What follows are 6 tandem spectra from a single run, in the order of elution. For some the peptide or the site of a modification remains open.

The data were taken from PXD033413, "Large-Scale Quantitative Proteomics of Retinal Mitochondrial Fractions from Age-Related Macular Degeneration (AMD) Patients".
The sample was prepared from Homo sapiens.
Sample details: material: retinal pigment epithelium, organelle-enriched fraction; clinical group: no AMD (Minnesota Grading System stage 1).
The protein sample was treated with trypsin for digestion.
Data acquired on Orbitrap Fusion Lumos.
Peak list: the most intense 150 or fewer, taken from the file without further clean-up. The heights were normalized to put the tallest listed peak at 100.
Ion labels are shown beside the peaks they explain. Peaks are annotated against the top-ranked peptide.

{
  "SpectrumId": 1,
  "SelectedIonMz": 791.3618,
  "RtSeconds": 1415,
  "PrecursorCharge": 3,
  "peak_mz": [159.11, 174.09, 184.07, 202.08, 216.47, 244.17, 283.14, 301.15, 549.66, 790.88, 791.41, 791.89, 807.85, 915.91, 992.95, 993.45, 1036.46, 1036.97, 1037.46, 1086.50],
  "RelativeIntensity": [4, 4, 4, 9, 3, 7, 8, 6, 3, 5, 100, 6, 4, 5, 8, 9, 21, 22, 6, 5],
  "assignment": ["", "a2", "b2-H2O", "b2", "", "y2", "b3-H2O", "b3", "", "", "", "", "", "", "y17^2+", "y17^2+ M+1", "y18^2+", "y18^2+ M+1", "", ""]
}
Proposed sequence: NSVSSC(cam)DQEHQSALEEAKQPK (60%) / anything else (40%)
Precursor neutral mass: 2371.064 Da

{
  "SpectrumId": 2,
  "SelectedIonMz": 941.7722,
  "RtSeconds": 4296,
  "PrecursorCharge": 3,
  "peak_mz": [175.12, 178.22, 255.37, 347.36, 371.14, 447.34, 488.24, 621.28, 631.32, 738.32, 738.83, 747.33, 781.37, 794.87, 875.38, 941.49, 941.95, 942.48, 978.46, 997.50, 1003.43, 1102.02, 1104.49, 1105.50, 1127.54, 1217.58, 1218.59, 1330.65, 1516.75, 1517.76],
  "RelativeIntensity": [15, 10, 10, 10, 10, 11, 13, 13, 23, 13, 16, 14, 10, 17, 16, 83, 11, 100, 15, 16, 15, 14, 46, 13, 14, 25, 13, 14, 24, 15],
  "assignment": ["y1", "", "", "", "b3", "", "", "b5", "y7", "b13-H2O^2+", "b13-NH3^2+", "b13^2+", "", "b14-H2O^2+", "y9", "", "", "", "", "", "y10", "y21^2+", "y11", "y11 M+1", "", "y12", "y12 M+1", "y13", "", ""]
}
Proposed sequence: (pyro)-QQMLHAQTFHSNSLLTQEDAAAAGDR (90%)
Precursor error: -3.3 ppm; Bonds covered: 9 of 25; From protein: CDP-diacylglycerol--glycerol-3-phosphate 3-phosphatidyltransferase, mitochondrial (PGS1, Q32NB8); Taxon: Homo sapiens; Precursor neutral mass: 2822.295 Da; Order not shown by the fragments: Q1-M3, L4-H5, A6-S13, E18-D19, A20-D25

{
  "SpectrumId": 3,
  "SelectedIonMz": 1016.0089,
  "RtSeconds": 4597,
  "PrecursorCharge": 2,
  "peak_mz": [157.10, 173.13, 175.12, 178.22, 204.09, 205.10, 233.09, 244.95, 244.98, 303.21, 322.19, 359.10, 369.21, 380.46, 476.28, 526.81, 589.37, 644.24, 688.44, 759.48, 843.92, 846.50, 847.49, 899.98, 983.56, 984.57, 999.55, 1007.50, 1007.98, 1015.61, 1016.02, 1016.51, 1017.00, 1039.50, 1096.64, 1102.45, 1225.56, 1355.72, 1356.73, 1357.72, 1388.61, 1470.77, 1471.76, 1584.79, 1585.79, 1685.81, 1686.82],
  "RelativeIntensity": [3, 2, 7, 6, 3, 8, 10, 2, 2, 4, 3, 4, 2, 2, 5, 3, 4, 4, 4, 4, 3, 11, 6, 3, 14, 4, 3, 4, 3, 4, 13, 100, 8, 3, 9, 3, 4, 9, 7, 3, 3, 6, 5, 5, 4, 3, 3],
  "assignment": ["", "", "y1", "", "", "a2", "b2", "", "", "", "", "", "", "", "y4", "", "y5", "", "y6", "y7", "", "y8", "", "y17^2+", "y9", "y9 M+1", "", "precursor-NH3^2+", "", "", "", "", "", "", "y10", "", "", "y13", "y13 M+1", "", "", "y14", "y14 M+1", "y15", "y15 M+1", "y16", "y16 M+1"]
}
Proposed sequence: TMLTNDGSDIHSAVLSTIR (99%)
Precursor error: -3.4 ppm; Bonds covered: 13 of 18; From protein: Phosphorylase b kinase regulatory subunit alpha, liver isoform (PHKA2, P46019); Taxon: Homo sapiens; Precursor neutral mass: 2030.003 Da; Order not shown by the fragments: T1-M2, G7-D9, S16-I18

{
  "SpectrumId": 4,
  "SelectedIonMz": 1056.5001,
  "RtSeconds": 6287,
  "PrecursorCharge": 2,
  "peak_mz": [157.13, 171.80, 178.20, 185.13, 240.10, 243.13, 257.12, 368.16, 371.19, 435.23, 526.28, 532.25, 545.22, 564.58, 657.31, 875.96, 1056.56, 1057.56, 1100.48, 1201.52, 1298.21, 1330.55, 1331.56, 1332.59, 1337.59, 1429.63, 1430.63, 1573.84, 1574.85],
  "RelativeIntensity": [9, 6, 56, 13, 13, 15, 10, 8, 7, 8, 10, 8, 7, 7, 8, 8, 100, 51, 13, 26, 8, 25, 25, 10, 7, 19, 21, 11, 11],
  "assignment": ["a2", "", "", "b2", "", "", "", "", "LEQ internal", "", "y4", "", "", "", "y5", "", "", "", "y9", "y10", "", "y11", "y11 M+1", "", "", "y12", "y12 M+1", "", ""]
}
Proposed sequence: LALEQQVETANEEMTFMK (90%)
Precursor error: -2.8 ppm; Bonds covered: 7 of 17; From protein: A-kinase anchor protein 9 (AKAP9, Q99996); Taxon: Homo sapiens; Precursor neutral mass: 2110.986 Da; Order not shown by the fragments: L1-A2, L3-Q6, A10-E13, T15-K18

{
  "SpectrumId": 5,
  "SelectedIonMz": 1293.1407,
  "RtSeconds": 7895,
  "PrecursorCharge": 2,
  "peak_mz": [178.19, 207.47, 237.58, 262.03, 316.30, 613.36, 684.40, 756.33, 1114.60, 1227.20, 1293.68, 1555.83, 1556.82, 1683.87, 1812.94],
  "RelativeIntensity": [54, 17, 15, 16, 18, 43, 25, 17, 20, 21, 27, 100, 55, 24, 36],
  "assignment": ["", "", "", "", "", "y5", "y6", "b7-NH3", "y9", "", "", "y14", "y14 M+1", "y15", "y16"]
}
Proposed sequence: WSGSQQVEQPTGSVLWMAPEVIR (90%)
Precursor error: -2.9 ppm; Bonds covered: 6 of 22; From protein: RAF proto-oncogene serine/threonine-protein kinase (RAF1, P04049); Taxon: Homo sapiens; Precursor neutral mass: 2584.267 Da; Order not shown by the fragments: W1-V7, P10-V14, L15-M17, P19-R23

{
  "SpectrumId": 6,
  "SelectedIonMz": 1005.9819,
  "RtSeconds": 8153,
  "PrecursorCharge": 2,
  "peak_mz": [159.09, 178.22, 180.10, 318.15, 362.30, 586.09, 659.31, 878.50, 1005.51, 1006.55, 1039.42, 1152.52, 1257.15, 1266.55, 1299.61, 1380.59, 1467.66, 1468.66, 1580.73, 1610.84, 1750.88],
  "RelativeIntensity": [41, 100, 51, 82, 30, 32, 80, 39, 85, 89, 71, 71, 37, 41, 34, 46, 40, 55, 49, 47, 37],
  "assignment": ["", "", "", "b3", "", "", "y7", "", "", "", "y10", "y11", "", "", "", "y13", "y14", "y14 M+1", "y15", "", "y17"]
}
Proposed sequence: LM(ox)GILSDLLC(cam)GYPEGGGSR (90%)
Precursor error: -2.9 ppm; Bonds covered: 8 of 18; From protein: Retinal-specific phospholipid-transporting ATPase ABCA4 (ABCA4, P78363); Taxon: Homo sapiens; Precursor neutral mass: 2009.949 Da; Order not shown by the fragments: L1-M2, D7-L8, C10-Y12, P13-R19